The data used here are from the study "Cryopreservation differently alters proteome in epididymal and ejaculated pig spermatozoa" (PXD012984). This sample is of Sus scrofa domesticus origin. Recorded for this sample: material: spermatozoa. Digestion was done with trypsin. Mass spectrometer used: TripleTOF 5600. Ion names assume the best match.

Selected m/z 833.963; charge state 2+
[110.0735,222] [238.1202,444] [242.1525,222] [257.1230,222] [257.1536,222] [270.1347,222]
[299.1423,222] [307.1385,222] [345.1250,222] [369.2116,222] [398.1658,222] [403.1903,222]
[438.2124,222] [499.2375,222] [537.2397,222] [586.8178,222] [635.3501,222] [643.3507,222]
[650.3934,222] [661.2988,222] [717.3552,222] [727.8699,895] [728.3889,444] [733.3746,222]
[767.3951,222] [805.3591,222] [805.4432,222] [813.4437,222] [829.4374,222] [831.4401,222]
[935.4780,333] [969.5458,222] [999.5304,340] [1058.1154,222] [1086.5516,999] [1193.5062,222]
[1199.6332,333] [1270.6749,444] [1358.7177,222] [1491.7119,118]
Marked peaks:
1086.5516: y9
727.8699: y13++
1270.6749: y11
999.5304: y8
1199.6332: y10
369.2116: PSAL internal
650.3934: y6
813.4437: y7
Peptide: LVPSALSWYGAYLVK (prob. 90%)
PTMs: none
Molecular formula: C82H123N17O20
Explained intensity: 33%
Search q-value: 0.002
Order not fixed by the main ion series: L1-V2, P3-S4, G10-K15